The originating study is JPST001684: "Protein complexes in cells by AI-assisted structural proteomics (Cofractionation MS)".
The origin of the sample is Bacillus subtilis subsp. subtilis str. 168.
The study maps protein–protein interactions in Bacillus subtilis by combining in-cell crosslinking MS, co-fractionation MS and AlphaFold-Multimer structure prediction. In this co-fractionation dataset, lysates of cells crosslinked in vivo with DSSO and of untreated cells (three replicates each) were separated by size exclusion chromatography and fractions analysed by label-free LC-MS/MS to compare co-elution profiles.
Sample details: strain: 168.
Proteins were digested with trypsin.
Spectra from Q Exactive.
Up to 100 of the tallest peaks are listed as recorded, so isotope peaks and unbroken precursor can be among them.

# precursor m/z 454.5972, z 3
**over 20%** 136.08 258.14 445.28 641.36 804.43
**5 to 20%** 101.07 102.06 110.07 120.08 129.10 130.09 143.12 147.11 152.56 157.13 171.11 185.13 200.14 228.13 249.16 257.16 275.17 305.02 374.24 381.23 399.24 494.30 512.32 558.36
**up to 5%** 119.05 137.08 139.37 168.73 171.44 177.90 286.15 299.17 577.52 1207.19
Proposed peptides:
1) ERILEYLAVQK [99%]
Explained intensity: 89%
Cleavages seen: 9 of 10
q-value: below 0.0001
Organism: Bacillus subtilis
Peak assignments:
- immonium Q, 101.07
- a1, 102.06
- y1-H2O, 129.10
- y1-NH3, 130.09
- immonium Y, 136.08
- immonium Y iso1, 137.08
- int. AV-CO, 143.12
- y1, 147.11
- int. LA-CO, 157.13
- int. AV, 171.11
- int. LA, 185.13
- int. VQ-CO, 200.14
- int. VQ, 228.13
- y2-H2O, 257.16
- y2-NH3, 258.14
- y2, 275.17
- b2, 286.15
- int. AVQ, 299.17
- y3, 374.24
- b3-H2O, 381.23
- b3, 399.24
- y4, 445.28
- b4-H2O, 494.30
- b4, 512.32
- y5, 558.36
- b5, 641.36
- b6, 804.43